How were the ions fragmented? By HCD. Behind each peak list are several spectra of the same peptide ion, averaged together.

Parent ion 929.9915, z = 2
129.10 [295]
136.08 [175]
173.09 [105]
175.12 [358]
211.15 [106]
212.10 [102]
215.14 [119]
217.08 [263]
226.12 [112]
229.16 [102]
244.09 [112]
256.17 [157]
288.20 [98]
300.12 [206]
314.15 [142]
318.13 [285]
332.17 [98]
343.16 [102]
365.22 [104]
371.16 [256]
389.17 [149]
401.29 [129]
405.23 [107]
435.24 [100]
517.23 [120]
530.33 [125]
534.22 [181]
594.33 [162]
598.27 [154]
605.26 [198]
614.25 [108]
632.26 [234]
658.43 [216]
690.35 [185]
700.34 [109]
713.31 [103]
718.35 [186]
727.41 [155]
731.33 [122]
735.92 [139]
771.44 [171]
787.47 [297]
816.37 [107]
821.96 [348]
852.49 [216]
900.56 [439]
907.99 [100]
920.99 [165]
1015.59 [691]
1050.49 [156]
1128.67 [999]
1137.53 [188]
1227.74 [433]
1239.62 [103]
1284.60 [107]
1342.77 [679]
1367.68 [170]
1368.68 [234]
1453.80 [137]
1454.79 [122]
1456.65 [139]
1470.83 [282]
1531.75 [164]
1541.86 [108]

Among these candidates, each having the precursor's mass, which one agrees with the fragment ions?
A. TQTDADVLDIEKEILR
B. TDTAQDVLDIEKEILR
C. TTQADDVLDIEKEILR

TDTAQDVLDIEKEILR, choice B. Count the b and y ions that match: 14 for A, 22 for B and 14 for C.

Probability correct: 99%
Interpreted peaks: internal TA 173.09, y1 175.12, b2 217.08, internal QD 244.09, y2 288.20, b3-H2O 300.12, b3 318.13, internal QDV 343.16, b4-H2O 371.16, b4 389.17, y3 401.29, b5 517.23, y4 530.33, b6-H2O 614.25, b6 632.26, y5 658.43, b7-H2O 713.31, y12-NH3++ 727.41, b7 731.33, y12++ 735.92, y13++ 771.44, y6 787.47, y14++ 821.96, y7 900.56, precursor-H2O++ 920.99, y8 1015.59, y9 1128.67, y10 1227.74, y11 1342.77, y12-NH3 1453.80, y12-NH3 13C 1454.79, y12 1470.83, y13 1541.86